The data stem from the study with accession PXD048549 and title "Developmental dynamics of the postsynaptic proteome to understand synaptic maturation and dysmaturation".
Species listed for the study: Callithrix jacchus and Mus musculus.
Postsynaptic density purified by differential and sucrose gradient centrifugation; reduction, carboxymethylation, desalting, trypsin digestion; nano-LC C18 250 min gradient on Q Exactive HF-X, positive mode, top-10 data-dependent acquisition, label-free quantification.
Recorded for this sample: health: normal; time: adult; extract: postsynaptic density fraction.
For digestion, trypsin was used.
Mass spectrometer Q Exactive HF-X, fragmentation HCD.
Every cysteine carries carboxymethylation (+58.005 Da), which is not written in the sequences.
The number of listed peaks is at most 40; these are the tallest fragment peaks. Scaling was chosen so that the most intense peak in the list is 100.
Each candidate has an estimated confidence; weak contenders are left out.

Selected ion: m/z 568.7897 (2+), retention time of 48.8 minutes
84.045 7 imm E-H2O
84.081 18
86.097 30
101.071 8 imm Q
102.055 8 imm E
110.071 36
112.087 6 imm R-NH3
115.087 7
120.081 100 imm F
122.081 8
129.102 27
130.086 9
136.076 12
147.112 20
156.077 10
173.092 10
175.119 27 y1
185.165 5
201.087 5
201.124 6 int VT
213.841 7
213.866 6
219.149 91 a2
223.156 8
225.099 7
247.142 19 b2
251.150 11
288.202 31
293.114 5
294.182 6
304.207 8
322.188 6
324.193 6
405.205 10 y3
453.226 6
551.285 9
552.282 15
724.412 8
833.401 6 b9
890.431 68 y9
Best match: FVGGSGQVTER, probability 90%
Modified residues: none | Calculated mass: 1135.5622 Da | Precursor error: +2.3 ppm | Cleavages seen: 4 of 10 | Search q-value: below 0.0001 | Protein match: Amine oxidase (MAOB, F7IRJ7) | Protein's organism: Callithrix jacchus | Residues whose order the peaks leave open: F1-V2, G3-V8